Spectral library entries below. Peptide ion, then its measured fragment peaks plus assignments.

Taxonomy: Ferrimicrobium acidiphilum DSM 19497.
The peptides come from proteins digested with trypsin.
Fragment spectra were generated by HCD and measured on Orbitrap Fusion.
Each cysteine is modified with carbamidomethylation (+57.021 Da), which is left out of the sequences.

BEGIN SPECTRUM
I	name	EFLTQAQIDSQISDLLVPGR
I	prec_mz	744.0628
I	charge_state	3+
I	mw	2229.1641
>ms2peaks
> {171.537, 4}
> {173.382, 14}
> {173.400, 59}
> {216.097, 6} = internal SQ
> {277.119, 15} = b2
> {312.169, 6} = y3-NH3
> {316.151, 10} = internal IDS
> {329.194, 100} = y3
> {344.198, 6}
> {372.193, 6} = b3-H2O
> {390.205, 7} = b3
> {428.264, 53} = y4
> {444.210, 9} = internal QIDS
> {473.240, 7} = b4-H2O
> {541.348, 56} = y5
> {575.804, 6}
> {619.307, 10} = b5
> {642.334, 5}
> {654.432, 24} = y6
> {672.334, 18} = b6-H2O
> {687.851, 11}
> {690.349, 14} = b6
> {735.377, 6}
> {749.379, 11}
> {759.348, 10}
> {769.456, 29} = y7
> {785.445, 7}
> {818.408, 19} = b7
> {820.414, 21}
> {856.491, 92} = y8
> {902.512, 13}
> {903.491, 7} = a8
> {913.477, 13} = b8-H2O
> {931.490, 19} = b8
> {969.577, 21} = y9
> {973.543, 7}
> {1046.521, 15} = b9
> {1097.606, 7}
> {1261.620, 16} = b11
> {1299.703, 8} = y12
> {1300.692, 9}
> {1576.743, 10} = b14
> {1577.746, 12} = b14 13C
END SPECTRUM
Match confidence: near certain, 99%

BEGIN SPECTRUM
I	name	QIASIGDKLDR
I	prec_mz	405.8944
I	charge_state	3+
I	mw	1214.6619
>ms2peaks
> {112.467, 7}
> {126.387, 7}
> {129.065, 10}
> {129.102, 16}
> {147.845, 7}
> {149.625, 7}
> {168.114, 9}
> {173.129, 21}
> {173.394, 64}
> {175.119, 24} = y1
> {193.877, 9}
> {196.144, 18}
> {197.110, 12}
> {197.129, 61}
> {204.719, 8}
> {214.155, 16} = a2
> {223.694, 8}
> {225.124, 10} = b2-NH3
> {247.409, 11}
> {257.649, 12}
> {266.167, 13} = y4(2+)
> {284.776, 9}
> {289.856, 10}
> {352.192, 44} = y6(2+)
> {382.211, 16} = b4-H2O
> {393.888, 11}
> {399.892, 82} = precursor-H2O(3+)
> {403.230, 46} = y3
> {408.733, 46} = y7(2+)
> {452.250, 53} = y8(2+)
> {478.762, 21} = y9-H2O(2+)
> {487.768, 100} = y9(2+)
> {531.325, 27} = y4
> {532.322, 15}
> {646.355, 11} = y5
> {667.344, 21} = b7-H2O
> {703.375, 96} = y6
END SPECTRUM
Match confidence: near certain, 99%

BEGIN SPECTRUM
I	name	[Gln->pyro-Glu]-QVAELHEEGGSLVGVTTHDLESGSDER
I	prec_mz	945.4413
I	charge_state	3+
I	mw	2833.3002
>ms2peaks
> {173.399, 62}
> {201.087, 8} = internal AE
> {236.435, 8}
> {304.162, 83} = y2
> {411.188, 17} = b4
> {572.747, 15} = y10(2+)
> {623.278, 13} = y11(2+)
> {633.341, 10} = a6
> {650.277, 23} = y6
> {661.332, 28} = b6
> {667.327, 11}
> {673.799, 19} = y12(2+)
> {751.843, 23} = y14(2+)
> {771.022, 34}
> {771.358, 53}
> {779.320, 20} = y7
> {790.377, 27} = b7
> {801.376, 11} = y15(2+)
> {808.718, 23}
> {809.052, 41}
> {836.919, 13} = b17-H2O(2+)
> {852.059, 13}
> {875.749, 16}
> {892.408, 40} = y8
> {901.437, 11} = y17(2+)
> {914.458, 12} = b18(2+)
> {914.935, 9}
> {919.420, 26} = b8
> {926.760, 10}
> {931.106, 14}
> {939.441, 33} = precursor-H2O(3+)
> {939.776, 100} = precursor-NH3(3+)
> {958.458, 33} = y19(2+)
> {971.966, 20} = b19(2+)
> {972.469, 38} = b19(2+) 13C
> {976.447, 10} = b9
> {1007.434, 52} = y9
> {1014.474, 10} = y20-NH3(2+)
> {1022.974, 28} = y20(2+)
> {1028.507, 10} = b20(2+)
> {1029.013, 19} = b20(2+) 13C
> {1078.512, 8}
> {1087.501, 40} = y21(2+)
> {1088.000, 69} = y21(2+) 13C
> {1093.030, 19} = b21(2+)
> {1093.528, 29} = b21(2+) 13C
> {1102.494, 11} = b11-H2O
> {1120.493, 20} = b11
> {1137.045, 9}
> {1144.493, 39} = y10
> {1156.032, 38} = y22(2+)
> {1156.531, 66} = b23-NH3(2+)
> {1213.100, 8}
> {1215.567, 12} = b12-H2O
> {1233.580, 20} = b12
> {1245.542, 20} = y11
> {1257.082, 9} = b25-H2O(2+)
> {1266.084, 68} = b25(2+)
> {1331.119, 19}
> {1332.651, 26} = b13
> {1346.583, 43} = y12
> {1389.671, 24} = b14
> {1488.725, 19} = b15
> {1502.676, 21} = y14
END SPECTRUM
Match confidence: near certain, 99%

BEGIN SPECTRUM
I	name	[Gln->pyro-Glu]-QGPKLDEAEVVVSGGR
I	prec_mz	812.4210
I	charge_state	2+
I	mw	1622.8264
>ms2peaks
> {173.391, 48}
> {203.225, 10}
> {203.844, 6}
> {226.155, 24} = internal PK
> {248.962, 6}
> {289.163, 9} = y3
> {289.956, 6}
> {376.193, 29} = y4
> {394.210, 23} = b4
> {413.981, 8}
> {475.263, 27} = y5
> {479.306, 9}
> {489.281, 20} = b5-H2O
> {507.294, 48} = b5
> {574.331, 27} = y6
> {622.320, 31} = b6
> {673.397, 19} = y7
> {728.394, 12} = y14(2+)
> {728.897, 15} = y14(2+) 13C
> {751.363, 11} = b7
> {802.436, 18} = y8
> {803.427, 28} = precursor-H2O(2+)
> {803.918, 28} = precursor-NH3(2+)
> {873.480, 37} = y9
> {951.434, 14} = b9
> {1002.524, 43} = y10
> {1050.504, 15} = b10
> {1051.505, 16} = b10 13C
> {1117.549, 100} = y11
> {1119.572, 15}
> {1149.571, 15} = b11
> {1230.630, 47} = y12
> {1249.647, 17}
END SPECTRUM
Match confidence: near certain, 99%